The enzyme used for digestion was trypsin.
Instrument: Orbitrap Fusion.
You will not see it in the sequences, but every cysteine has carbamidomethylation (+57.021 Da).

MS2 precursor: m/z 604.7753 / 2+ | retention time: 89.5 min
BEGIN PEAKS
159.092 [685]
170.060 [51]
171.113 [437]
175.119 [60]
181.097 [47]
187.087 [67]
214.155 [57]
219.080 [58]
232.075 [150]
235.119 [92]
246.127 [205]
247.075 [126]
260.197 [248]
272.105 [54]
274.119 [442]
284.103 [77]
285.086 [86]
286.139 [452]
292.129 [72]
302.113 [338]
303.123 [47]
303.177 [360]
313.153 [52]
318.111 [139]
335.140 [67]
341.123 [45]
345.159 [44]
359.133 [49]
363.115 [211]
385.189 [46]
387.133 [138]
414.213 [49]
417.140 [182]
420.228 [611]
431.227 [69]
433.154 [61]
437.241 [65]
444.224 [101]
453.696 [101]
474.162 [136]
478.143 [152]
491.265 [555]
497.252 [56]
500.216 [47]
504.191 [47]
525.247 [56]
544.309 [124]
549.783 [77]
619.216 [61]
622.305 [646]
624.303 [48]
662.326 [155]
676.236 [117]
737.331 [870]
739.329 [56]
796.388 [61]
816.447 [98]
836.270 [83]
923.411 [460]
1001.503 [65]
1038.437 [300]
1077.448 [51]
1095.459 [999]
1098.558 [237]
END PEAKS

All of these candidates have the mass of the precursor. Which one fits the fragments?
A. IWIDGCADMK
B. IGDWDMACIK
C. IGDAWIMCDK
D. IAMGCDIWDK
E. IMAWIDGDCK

B. Matching the b and y ions to the spectrum gives 1 for A, 10 for B, 5 for C, 1 for D and 1 for E.

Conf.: 0.99
Assignments:
Imm-W 159.092
b2 171.113
internal DM-CO 219.080
internal AC 232.075
internal DM 247.075
y2 260.197
internal DW-CO 274.119
b3 286.139
internal DW 302.113
internal DMA 318.111
internal ACI 345.159
internal GDW 359.133
internal MAC 363.115
internal DWD 417.140
y3 420.228
internal WDM 433.154
y7-NH3²⁺ 453.696
internal GDWD 474.162
internal DMAC 478.143
y4 491.265
internal WDMA 504.191
y5 622.305
y6 737.331
y7 923.411
y8 1038.437
y9-H2O 1077.448
y9 1095.459